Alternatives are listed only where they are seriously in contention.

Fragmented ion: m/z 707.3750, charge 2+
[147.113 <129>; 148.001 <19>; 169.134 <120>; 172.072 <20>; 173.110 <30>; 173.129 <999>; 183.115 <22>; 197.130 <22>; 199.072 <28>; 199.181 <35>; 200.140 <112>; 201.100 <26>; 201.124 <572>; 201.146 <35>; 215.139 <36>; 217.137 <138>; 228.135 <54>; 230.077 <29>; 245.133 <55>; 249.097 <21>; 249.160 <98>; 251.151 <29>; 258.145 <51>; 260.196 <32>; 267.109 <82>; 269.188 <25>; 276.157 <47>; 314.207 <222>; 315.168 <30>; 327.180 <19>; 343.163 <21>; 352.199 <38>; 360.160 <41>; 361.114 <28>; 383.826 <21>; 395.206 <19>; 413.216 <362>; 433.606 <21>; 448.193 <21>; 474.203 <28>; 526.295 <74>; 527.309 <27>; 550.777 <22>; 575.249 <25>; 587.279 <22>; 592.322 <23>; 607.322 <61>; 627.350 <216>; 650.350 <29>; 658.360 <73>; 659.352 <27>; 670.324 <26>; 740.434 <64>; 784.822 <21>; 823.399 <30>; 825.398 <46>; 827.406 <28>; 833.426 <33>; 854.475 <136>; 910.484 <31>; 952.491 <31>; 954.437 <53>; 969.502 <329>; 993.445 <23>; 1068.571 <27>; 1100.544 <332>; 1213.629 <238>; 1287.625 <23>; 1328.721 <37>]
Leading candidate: SILMDNITIHEK
Chance of being right: 99%
Lower-ranked matches: none close
Molecular formula: C61H104N16O20S; Error: +1.5 ppm; Explained intensity: 79%; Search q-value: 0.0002
Fragment ions: a2 = 173.129, b2 = 201.124, y3 = 413.216, y9 = 1100.544, y8 = 969.502, y10 = 1213.629, b3 = 314.207, y5 = 627.350, int. LM-CO = 217.137, y7 = 854.475, y1 = 147.113, int. NI-CO = 200.140, int. HE = 267.109, y4 = 526.295, y6 = 740.434, y10(2+) = 607.322, int. LM = 245.133, int. NI = 228.135, y2-H2O = 258.145, y2 = 276.157, int. LMD = 360.160, int. TIH = 352.199, int. IT = 215.139, int. DN = 230.077, int. IH = 251.151, int. LMDN = 474.203, int. IT-H2O = 197.130, y9(2+) = 550.777, b2-H2O = 183.115, int. DNI = 343.163, int. HE-H2O = 249.097, y3-H2O = 395.206

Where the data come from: Sample conditions: organism: Plasmodium falciparum; strain: NF54; extract: streptavidin pull-down of biotinylated proteins; method: nanoLC-MS/MS Orbitrap Exploris 480 DDA positive mode. Digestion of the proteins employed trypsin. Fragmented using HCD.